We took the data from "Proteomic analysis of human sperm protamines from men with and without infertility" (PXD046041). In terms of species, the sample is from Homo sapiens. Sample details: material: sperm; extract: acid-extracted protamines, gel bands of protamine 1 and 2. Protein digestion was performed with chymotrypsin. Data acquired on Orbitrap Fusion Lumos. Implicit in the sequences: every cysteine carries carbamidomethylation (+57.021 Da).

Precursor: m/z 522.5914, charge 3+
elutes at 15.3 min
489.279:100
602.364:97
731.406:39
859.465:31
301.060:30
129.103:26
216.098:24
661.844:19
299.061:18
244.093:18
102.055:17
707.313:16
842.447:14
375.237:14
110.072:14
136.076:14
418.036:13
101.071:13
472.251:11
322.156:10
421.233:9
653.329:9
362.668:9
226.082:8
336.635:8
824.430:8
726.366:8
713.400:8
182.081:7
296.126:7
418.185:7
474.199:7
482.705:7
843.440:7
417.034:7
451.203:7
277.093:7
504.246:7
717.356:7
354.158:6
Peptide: NEKSTM[+15.9949]QELNSRL (0.99)
PTMs: oxidation on M6
Monoisotopic mass: 1564.7515 Da
Mass error: +0.5 ppm
Share of listed intensity explained: 69%
Source protein: Keratin, type I cytoskeletal 9 (KRT9, P35527)
Fragment ions:
mz,ion
375.24,y3 +SRL
489.28,y4 +N
602.36,y5 +L
731.41,y6 +E
859.47,y7 +Q
661.84,y11++
726.37,y12++ +E
244.09,b2 +NE
354.16,b6++
418.19,b7++ +Q
482.71,b8++ +E
472.25,y4-NH3
713.40,y6-H2O
842.45,y7-NH3
421.23,y7-H2O++
653.33,y11-NH3++
717.36,y12-H2O++
226.08,b2-H2O
474.20,b8-NH3++
216.10,a2
101.07,imm. Q
102.06,imm. E